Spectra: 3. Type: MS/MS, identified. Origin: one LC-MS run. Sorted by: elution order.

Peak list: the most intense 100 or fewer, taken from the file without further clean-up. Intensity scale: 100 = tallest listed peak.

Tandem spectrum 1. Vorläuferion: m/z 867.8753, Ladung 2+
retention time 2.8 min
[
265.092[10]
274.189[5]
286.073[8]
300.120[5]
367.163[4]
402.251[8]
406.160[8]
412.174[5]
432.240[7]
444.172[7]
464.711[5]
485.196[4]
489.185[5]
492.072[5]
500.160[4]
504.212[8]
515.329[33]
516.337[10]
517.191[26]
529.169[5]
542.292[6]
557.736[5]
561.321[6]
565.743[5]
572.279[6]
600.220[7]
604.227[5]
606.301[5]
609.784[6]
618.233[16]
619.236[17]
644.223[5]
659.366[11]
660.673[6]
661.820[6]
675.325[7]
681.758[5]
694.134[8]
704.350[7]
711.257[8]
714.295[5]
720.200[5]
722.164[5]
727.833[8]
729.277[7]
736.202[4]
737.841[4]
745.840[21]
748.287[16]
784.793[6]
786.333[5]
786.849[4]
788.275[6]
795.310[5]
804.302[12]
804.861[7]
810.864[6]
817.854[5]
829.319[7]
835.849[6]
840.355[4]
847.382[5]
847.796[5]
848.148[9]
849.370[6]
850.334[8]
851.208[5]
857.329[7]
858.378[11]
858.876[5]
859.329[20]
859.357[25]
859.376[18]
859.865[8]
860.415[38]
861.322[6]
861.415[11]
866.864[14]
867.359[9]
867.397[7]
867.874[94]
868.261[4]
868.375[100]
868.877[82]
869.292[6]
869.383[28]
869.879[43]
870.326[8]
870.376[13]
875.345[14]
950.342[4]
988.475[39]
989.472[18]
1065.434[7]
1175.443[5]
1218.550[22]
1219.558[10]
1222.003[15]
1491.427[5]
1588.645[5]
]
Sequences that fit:
1. DESGQTEGAGQDGAGEVK - very high
Monoisotopic mass: 1733.7340 Da | From protein: Uncharacterized protein (CHGG_04549, Q2H0Z7) | Protein positions: 82-99 | Organism: Chaetomium globosum
Explained peaks: 432.240 = y4 | 675.325 = y7 +DGA | 860.415 = y9 +GQ | 988.475 = y11 +GA | 1218.550 = y13 +TE | 609.784 = y13++ | 745.840 = y16++ +SGQ | 517.191 = b5 | 618.233 = b6 +T | 804.302 = b8 +EG | 875.345 = b9 +A | 1175.443 = b12 +GQD | 1588.645 = b17 | 542.292 = y6-H2O | 500.160 = b5-NH3 | 600.220 = b6-H2O | 729.277 = b7-H2O | 857.329 = b9-H2O | 859.357 = precursor-NH3++ | 867.874 = precursor++ | 859.865 = precursor-NH3++ iso1 | 861.415 = y9 iso1 | 868.375 = precursor++ iso1 | 868.877 = precursor++ iso2 | 869.383 = precursor++ iso3 | 989.472 = y11 iso1 | 1219.558 = y13 iso1

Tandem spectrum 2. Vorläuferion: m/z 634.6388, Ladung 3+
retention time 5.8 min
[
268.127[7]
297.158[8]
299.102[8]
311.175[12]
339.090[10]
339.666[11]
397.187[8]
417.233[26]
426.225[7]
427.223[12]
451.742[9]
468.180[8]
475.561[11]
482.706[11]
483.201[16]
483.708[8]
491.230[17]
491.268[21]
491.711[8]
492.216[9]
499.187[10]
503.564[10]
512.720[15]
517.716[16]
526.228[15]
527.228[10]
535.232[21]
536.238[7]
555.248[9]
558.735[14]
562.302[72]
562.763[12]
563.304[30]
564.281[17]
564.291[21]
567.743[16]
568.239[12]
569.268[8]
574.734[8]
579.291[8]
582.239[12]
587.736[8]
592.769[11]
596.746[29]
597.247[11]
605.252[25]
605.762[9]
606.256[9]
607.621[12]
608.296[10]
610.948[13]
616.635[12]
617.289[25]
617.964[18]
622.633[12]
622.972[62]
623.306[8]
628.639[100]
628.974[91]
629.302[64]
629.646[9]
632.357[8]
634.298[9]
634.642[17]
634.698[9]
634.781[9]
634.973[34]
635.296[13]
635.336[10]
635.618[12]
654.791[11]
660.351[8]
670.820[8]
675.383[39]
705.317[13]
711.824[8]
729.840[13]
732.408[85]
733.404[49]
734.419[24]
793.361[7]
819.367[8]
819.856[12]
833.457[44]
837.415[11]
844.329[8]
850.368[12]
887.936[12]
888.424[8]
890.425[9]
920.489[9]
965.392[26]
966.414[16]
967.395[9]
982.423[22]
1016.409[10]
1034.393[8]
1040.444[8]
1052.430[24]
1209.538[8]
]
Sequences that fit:
1. QTLTHDGGGDSTGLANMVK - high
Monoisotopic mass: 1900.8949 Da | From protein: Carboxylic ester hydrolase (CHGG_10707, Q2GMU7) | Protein positions: 101-119 | Organism: Chaetomium globosum
Explained peaks: 491.268 = y4 | 562.302 = y5 +A | 675.383 = y6 +L | 732.408 = y7 +G | 833.457 = y8 +T | 417.233 = y8++ | 920.489 = y9 +S | 729.840 = y15++ | 982.423 = b10 | 491.711 = b10++ | 535.232 = b11++ +S | 451.742 = y9-H2O++ | 427.223 = b4-NH3 | 564.281 = b5-NH3 | 339.666 = b6-H2O++ | 850.368 = b9-NH3 | 965.392 = b10-NH3 | 482.706 = b10-H2O++ | 483.201 = b10-NH3++ | 1052.430 = b11-NH3 | 526.228 = b11-H2O++ | 605.762 = b13-NH3++ | 819.856 = b17-H2O++ | 628.639 = precursor-H2O+++ | 634.642 = precursor+++ | 492.216 = b10++ iso1 | 563.304 = y5 iso1 | 628.974 = precursor-H2O+++ iso1 | 634.973 = precursor+++ iso1 | 733.404 = y7 iso1

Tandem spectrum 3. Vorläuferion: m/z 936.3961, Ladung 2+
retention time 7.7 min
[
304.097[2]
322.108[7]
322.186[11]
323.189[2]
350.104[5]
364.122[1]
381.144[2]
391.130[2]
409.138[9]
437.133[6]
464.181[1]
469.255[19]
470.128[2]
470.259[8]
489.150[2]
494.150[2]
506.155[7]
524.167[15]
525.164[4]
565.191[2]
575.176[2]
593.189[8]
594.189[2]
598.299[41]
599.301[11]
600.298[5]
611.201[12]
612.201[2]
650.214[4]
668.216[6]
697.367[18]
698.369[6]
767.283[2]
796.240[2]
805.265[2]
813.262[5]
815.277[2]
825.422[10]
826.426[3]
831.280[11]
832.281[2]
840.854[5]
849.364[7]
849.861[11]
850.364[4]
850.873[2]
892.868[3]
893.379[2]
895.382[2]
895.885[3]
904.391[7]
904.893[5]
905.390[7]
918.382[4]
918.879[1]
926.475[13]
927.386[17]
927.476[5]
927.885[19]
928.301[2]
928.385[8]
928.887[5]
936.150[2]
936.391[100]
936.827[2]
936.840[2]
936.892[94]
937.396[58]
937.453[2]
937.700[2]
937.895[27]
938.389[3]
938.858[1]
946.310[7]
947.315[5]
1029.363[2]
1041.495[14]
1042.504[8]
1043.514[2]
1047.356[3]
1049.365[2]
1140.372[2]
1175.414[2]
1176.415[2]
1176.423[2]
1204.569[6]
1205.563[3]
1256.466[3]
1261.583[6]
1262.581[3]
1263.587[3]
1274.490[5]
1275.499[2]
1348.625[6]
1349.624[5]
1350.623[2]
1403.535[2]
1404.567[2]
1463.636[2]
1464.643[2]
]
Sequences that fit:
1. SSM[Oxidation]SDSGYDTQVEFFR - very high
Monoisotopic mass: 1870.7680 Da | From protein: 1,3-beta-glucanosyltransferase (CHGG_07409, Q2GX95) | Protein positions: 236-251 | Organism: Chaetomium globosum
Explained peaks: 322.186 = y2 +FR | 469.255 = y3 +F | 598.299 = y4 +E | 697.367 = y5 +V | 825.422 = y6 +Q | 926.475 = y7 +T | 1041.495 = y8 +D | 1204.569 = y9 +Y | 1261.583 = y10 +G | 1348.625 = y11 +S | 1463.636 = y12 +D | 849.364 = y14++ +M[Oxidation]S | 892.868 = y15++ +S | 322.108 = b3 +SSM[Oxidation] | 409.138 = b4 +S | 524.167 = b5 +D | 611.201 = b6 +S | 668.216 = b7 +G | 831.280 = b8 +Y | 946.310 = b9 +D | 1047.356 = b10 +T | 1175.414 = b11 +Q | 1274.490 = b12 +V | 1403.535 = b13 +E | 840.854 = y14-NH3++ | 304.097 = b3-H2O | 391.130 = b4-H2O | 506.155 = b5-H2O | 593.189 = b6-H2O | 650.214 = b7-H2O | 767.283 = b8-CH4SO | 813.262 = b8-H2O | 928.301 = b9-H2O | 1029.363 = b10-H2O | 1256.466 = b12-H2O | 381.144 = a4 | 904.391 = precursor-CH4SO++ | 927.386 = precursor-H2O++ | 936.391 = precursor++ | 350.104 = internal M[Oxidation]SD | 437.133 = internal SM[Oxidation]SD | 323.189 = y2 iso1 | 470.259 = y3 iso1 | 594.189 = b6-H2O iso1 | 599.301 = y4 iso1 | 612.201 = b6 iso1 | 698.369 = y5 iso1 | 826.426 = y6 iso1 | 832.281 = b8 iso1 | 849.861 = y14++ iso1 | 850.364 = y14++ iso2 | 850.873 = y14++ iso3 | 904.893 = precursor-CH4SO++ iso1 | 905.390 = precursor-CH4SO++ iso2 | 927.476 = y7 iso1 | 927.885 = precursor-H2O++ iso1 | 928.385 = precursor-H2O++ iso2 | 928.887 = precursor-H2O++ iso3 | 936.892 = precursor++ iso1 | 937.396 = precursor++ iso2 | 937.895 = precursor++ iso3 | 947.315 = b9 iso1 | 1042.504 = y8 iso1 | 1043.514 = y8 iso2 | 1176.415 = b11 iso1 | 1176.423 = b11 iso1 | 1205.563 = y9 iso1 | 1262.581 = y10 iso1 | 1263.587 = y10 iso2 | 1275.499 = b12 iso1 | 1349.624 = y11 iso1 | 1350.623 = y11 iso2 | 1464.643 = y12 iso1

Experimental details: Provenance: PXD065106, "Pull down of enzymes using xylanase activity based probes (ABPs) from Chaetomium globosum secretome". Species: Chaetomium globosum. Activity-based probe pull-down of xylanases from the secretome of Chaetomium globosum grown on arabinoxylan. Biotinylated probe 3-Bio was compared with a DMSO control to find arabinoxylan-specific xylanases by streptavidin enrichment and LC-MS/MS. Secretome reacted with probe 3-Bio or DMSO, acetone precipitated, captured on streptavidin magnetic beads, washed, trypsin digested on beads, EvoTip, timsTOF HT LC-MS/MS. Recorded for this sample: material: secretome; medium: Mandels medium with 10 g/L arabinoxylan; extract: streptavidin bead pull-down, tryptic digest. Enzyme used for proteolysis: trypsin. Recorded on timsTOF HT.